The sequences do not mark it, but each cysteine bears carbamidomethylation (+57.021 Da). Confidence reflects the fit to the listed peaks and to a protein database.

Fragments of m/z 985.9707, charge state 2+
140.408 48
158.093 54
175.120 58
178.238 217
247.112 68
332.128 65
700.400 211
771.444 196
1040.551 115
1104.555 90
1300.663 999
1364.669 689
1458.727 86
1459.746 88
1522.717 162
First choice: TTM(ox)VGTPYWM(ox)APEVVTR (0.90)
Elemental formula: C87H135N21O27S2; Mass error: -0.5 ppm; Intensity explained: 54%; Bond coverage: 6 of 16; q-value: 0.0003
Labelled peaks: 1364.669 = y11 | 700.400 = y6 | 771.444 = y7 | 1522.717 = y13 | 1040.551 = y9-CH4SO | 1104.555 = y9 | 247.112 = internal M(ox)V | 332.128 = b3-H2O | 175.120 = y1 | 158.093 = y1-NH3

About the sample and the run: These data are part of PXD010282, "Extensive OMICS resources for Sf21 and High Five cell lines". Species listed for the study: Spodoptera frugiperda and Trichoplusia ni. The sample: strain: High Five; material: cells; extract: tryptic peptides, high pH reversed-phase prefractionated; method: MaxQuant Andromeda peak list, HCD FTMS. Digested with trypsin. Charge deconvolution was applied to those fragments whose charge was readable.